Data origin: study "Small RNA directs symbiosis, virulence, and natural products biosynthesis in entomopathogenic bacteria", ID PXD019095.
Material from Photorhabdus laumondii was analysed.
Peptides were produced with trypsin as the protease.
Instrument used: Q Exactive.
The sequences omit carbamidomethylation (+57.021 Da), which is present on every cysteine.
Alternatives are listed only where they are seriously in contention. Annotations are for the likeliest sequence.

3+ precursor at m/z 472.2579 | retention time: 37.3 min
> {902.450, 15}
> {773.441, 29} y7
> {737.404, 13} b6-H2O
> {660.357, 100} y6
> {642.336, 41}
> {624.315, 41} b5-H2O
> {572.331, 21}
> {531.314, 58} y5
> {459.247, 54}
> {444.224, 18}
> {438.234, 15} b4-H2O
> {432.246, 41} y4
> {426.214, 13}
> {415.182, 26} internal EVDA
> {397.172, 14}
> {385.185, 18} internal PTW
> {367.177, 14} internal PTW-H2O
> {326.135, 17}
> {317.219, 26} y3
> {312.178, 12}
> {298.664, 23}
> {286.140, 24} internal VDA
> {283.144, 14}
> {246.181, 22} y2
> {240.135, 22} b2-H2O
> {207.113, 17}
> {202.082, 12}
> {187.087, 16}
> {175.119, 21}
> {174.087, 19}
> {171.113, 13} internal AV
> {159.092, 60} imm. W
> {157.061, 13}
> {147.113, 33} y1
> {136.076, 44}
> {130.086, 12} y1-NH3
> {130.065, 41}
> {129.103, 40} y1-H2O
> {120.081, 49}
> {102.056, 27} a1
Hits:
* EKPTWLEVDAVK: almost certain, 99%
Mods: none
Calculated mass: 1413.7504 Da
Backbone bonds with an ion: 7 of 11
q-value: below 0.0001
Protein match: Small ribosomal subunit protein uS4 (rpsD, Q7MYH4)
Location: 166-177
Protein's organism: Photorhabdus laumondii
Order not shown by the fragments: E1-W5